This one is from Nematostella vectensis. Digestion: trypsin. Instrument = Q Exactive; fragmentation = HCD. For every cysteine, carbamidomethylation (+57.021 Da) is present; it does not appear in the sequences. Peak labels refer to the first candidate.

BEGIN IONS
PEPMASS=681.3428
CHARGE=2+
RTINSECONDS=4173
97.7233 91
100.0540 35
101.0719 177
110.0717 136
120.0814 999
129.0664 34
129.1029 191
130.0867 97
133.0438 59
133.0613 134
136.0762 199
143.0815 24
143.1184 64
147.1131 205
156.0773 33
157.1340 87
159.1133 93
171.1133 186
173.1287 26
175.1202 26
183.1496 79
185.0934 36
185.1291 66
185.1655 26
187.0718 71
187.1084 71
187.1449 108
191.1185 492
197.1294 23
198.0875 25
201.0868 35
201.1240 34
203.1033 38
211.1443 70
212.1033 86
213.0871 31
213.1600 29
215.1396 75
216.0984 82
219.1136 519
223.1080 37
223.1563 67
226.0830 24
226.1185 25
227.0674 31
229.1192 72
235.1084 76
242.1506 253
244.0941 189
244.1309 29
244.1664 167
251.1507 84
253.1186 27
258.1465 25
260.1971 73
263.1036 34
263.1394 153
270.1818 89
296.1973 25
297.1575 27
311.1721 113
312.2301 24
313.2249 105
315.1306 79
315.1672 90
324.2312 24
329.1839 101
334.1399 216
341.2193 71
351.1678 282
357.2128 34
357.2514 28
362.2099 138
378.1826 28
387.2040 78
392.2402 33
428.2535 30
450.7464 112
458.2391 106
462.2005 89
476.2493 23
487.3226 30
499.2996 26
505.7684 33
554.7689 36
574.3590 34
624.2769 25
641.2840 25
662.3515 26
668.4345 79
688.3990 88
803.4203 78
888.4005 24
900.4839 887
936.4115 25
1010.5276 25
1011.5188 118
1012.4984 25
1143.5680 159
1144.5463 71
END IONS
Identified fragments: 120.0814 Imm-F, 900.4839 y8, 219.1136 b2, 191.1185 a2, 334.1399 b3, 147.1131 y1, 129.1029 y1-H2O, 244.0941 internal-DQ, 101.0719 Imm-Q, 1143.5680 y10, 1011.5188 y9-NH3, 450.7464 y8²⁺, 130.0867 y1-NH3, 315.1672 internal-SNL, 462.2005 b4, 688.3990 y6, 216.0984 internal-DQ-CO, 315.1306 internal-ADQ, 803.4203 y7, 260.1971 y2, 341.2193 internal-NLL, 187.0718 internal-AD, 185.0934 internal-PD-CO, 574.3590 y5, 505.7684 y9-H2O²⁺, 213.0871 internal-PD, 428.2535 internal-SNLL, 487.3226 y4, 297.1575 internal-SNL-H2O, 1010.5276 y9-H2O, 226.1185 internal-QP
Candidate: FADQPDNSNLLK [99%]
Chemical formula: C59H92N16O21; Theoretical neutral mass: 1360.6623 Da; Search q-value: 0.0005; Protein: UDP-glucuronosyltransferase (NEMVEDRAFT_v1g90373, A7RQW7); Protein positions: 261-272; Protein's organism: Nematostella vectensis; Observed mass: 1360.671 Da; Cleavage: one end was not made by the enzyme